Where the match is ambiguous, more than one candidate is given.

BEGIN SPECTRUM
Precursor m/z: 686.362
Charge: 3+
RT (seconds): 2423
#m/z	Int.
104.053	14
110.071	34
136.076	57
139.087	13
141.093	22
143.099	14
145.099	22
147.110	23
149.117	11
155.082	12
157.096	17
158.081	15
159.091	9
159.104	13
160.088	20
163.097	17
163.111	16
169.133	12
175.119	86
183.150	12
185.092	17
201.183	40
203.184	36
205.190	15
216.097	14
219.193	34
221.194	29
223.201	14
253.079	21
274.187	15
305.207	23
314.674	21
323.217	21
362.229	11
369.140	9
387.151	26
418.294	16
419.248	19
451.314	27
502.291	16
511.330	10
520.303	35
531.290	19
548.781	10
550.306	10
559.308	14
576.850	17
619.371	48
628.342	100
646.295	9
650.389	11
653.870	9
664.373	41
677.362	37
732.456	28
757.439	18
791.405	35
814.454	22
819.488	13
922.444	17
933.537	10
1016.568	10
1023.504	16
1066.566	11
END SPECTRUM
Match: (itraq8)-NTVLSGGTTMYPGLADR
Probability correct: 50%
Other possibilities: (itraq8)-NTVLSGGTTMYPGIADR (confidence 50%)
Interpreted peaks (first sequence):
- 104.053: immonium M
- 136.076: immonium Y
- 175.119: y_1
- 216.097: int(GGT)
- 314.674: y_6²⁺
- 502.291: b_2-H2O
- 520.303: b_2
- 531.290: y_5
- 619.371: b_3
- 628.342: y_6
- 732.456: b_4
- 791.405: y_7
- 819.488: b_5
- 922.444: y_8
- 933.537: b_7
- 1016.568: b_8-H2O
- 1023.504: y_9

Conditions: The sample was obtained from Penaeus vannamei. The sample: material: hepatopancreas; treatment: white spot syndrome virus infection; time: 12 h post infection. Digest: trypsin. Data acquired on Q Exactive HF.